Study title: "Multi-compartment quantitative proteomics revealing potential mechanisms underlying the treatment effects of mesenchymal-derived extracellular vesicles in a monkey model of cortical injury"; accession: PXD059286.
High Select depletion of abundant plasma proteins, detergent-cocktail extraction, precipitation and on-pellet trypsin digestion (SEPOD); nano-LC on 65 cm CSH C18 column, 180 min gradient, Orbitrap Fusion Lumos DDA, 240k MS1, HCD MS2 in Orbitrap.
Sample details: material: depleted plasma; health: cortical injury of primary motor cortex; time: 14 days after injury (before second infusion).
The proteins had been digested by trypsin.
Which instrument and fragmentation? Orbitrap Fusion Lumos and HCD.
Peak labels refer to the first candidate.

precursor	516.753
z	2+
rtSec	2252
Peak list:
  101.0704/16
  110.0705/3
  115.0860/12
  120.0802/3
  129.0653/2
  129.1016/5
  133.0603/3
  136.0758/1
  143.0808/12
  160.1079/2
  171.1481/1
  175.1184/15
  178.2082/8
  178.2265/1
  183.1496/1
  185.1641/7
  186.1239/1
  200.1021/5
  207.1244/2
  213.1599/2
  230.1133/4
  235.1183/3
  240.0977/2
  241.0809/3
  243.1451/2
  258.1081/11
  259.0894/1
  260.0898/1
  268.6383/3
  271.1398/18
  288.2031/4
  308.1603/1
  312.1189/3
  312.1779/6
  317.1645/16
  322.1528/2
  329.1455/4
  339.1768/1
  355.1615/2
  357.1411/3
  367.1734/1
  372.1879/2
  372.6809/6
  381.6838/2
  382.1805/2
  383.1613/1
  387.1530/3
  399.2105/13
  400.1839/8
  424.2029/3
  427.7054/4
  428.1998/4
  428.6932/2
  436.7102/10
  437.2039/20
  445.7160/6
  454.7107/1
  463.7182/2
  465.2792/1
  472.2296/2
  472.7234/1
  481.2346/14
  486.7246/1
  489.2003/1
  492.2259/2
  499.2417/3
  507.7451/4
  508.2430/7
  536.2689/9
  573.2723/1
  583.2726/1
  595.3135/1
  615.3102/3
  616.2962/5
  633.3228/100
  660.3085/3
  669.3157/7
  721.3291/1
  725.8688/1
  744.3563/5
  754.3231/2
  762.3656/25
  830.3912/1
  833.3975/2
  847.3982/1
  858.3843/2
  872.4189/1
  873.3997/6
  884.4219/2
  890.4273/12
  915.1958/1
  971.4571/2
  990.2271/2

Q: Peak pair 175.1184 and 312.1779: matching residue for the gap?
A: Taking the difference yields 137.0595, in agreement with histidine (H), residue mass 137.0589.

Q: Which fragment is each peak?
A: y1 +R 175.1184, y2 +H 312.1779, y3 +S 399.2105, y4 +H 536.2689, y4++ 268.6383, y5 +P 633.3228, y5++ 317.1645, y6 +E 762.3656, y6++ 381.6838, y7 +Q 890.4273, y7++ 445.7160, y8++ +A 481.2346, b2 +AA 143.0808, b3 +Q 271.1398, b4 +E 400.1839, b7 +PHS 721.3291, b8 +H 858.3843, y3-NH3 382.1805, y5-H2O 615.3102, y5-NH3 616.2962, y5-H2O++ 308.1603, y6-H2O 744.3563, y6-H2O++ 372.6809, y7-H2O 872.4189, y7-NH3 873.3997, y7-H2O++ 436.7102, y7-NH3++ 437.2039, y8-H2O++ 472.2296, y8-NH3++ 472.7234, a2 115.0860, a3 243.1451, a4 372.1879, a8 830.3912, precursor-H2O++ 507.7451, precursor-NH3++ 508.2430, int(AQ) 200.1021, int(PH-CO) 207.1244, int(QE-CO) 230.1133, int(PH) 235.1183, int(QE-H2O) 240.0977, int(QE) 258.1081, int(PHS) 322.1528, int(AQE) 329.1455, int(QEP) 355.1615, Imm-Q 101.0704, Imm-H 110.0705

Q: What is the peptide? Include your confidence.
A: AAQEPHSHR (0.99)

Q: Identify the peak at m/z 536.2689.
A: The m/z 536.2689 peak is y4, meaning the last 4 residues (HSHR), charge 1+.

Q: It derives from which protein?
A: Plasminogen (PLG, P12545), residues 506 to 514.

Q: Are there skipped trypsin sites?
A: No.

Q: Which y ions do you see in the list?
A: y1, y2, y3, y4, y5, y6, y7 and y8.